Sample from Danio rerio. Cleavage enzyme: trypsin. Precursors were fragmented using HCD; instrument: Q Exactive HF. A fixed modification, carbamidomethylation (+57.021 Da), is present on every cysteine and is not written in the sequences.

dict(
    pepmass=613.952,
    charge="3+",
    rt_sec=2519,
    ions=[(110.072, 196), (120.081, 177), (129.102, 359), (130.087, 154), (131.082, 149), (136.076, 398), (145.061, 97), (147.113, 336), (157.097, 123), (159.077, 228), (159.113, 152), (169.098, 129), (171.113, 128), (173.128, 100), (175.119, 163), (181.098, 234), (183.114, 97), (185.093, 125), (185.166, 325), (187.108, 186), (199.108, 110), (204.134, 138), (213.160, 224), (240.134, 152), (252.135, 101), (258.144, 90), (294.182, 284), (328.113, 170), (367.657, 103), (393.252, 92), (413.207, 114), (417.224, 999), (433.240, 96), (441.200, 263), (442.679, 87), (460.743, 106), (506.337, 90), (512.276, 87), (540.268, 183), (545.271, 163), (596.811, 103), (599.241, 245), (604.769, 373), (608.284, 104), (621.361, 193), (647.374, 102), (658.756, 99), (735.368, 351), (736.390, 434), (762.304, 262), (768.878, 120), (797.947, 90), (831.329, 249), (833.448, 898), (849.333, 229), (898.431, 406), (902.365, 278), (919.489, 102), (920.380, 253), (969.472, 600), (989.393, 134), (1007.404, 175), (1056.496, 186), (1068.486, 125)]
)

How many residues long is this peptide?
Residue count: 17.

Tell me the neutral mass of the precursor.
1838.834 Da, i.e. (m/z − 1.00728) × 3.

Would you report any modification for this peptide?
No reportable modification.

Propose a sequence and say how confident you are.
SGSTHEYSASPDDLVFK (99%)

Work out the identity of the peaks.
110.07 -> imm(H), 120.08 -> imm(F), 129.10 -> y1-H2O, 130.09 -> y1-NH3, 131.08 -> int(SA-CO), 136.08 -> imm(Y), 145.06 -> b2, 147.11 -> y1, 157.10 -> int(SP-CO), 159.08 -> int(SA), 185.09 -> int(SP), 185.17 -> int(LV-CO), 213.16 -> int(LV), 294.18 -> y2, 328.11 -> int(PDD), 393.25 -> y3, 417.22 -> y7^2, 441.20 -> int(PDDL), 460.74 -> y8^2, 506.34 -> y4, 540.27 -> int(PDDLV), 599.24 -> b6, 608.28 -> precursor-NH3^3, 621.36 -> y5, 658.76 -> b13-H2O^2, 736.39 -> y6, 762.30 -> b7, 831.33 -> b8-H2O, 833.45 -> y7, 849.33 -> b8, 902.37 -> b9-H2O, 920.38 -> b9, 989.39 -> b10-H2O, 1007.40 -> b10

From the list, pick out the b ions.
b2, b6, b7, b8, b9 and b10.

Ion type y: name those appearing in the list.
y1, y2, y3, y4, y5, y6, y7 and y8.